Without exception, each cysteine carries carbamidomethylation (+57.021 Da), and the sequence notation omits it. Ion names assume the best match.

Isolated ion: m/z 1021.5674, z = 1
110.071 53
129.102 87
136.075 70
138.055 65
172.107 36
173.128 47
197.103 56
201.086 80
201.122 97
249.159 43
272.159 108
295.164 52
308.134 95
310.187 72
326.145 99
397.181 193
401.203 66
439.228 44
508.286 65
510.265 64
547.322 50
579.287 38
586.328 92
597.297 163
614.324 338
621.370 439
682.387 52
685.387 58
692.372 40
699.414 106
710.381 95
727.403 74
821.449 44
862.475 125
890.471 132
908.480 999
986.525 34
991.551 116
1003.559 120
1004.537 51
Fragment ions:
295.164,y2+
621.370,y5+
821.449,y7+
201.122,b2+
272.159,b3+
401.203,b4+
614.324,b6+
727.403,b7+
890.471,b8+
547.322,y4-NH3+
597.297,b6-NH3+
710.381,b7-NH3+
173.128,a2+
586.328,a6+
699.414,a7+
862.475,a8+
1003.559,prec-H2O+
1004.537,prec-NH3+
201.086,int(AE)
136.075,Y immonium
Peptide: SLAEGRLYL (prob. 98%)
PTMs: none
Formula: C46H76N12O14
Mass error: -0.3 ppm
Explained intensity: 50%
Bonds covered: 6 of 8
Protein: LisH domain-containing protein ARMC9 (ARMC9, Q7Z3E5)

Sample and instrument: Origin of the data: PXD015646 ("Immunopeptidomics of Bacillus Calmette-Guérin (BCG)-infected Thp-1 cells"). Conditions of this sample: organism: Homo sapiens infected with Mycobacterium bovis BCG; strain: THP-1; material: macrophage-like cells (PMA-differentiated); treatment: infection with BCG-GFP; extract: HLA class I-bound peptides (W6/32 immunoprecipitation); fraction: pooled even HPLC fractions. No enzymatic digestion preceded the measurement of these peptides. The data come from Orbitrap Fusion Lumos.